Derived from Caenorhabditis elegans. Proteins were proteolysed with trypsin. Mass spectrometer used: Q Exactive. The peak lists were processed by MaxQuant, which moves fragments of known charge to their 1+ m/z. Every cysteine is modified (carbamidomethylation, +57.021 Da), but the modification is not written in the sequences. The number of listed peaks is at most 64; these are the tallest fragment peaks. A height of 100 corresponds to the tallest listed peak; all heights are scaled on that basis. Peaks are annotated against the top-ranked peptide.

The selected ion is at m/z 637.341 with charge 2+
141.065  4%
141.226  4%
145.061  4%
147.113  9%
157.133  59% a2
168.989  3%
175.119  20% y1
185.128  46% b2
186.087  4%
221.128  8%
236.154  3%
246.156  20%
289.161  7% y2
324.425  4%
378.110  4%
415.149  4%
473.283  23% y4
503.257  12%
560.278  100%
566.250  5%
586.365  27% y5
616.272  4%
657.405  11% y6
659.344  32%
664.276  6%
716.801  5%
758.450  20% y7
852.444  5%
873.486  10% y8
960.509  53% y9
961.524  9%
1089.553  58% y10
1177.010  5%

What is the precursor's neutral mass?
Neutral mass: 1272.667 Da; formula: (m/z − 1.00728) × 2.

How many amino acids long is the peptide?
12 amino acid residues.

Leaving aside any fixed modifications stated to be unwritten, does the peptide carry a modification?
Negative.

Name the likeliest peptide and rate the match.
ALESDTALALNR (99%)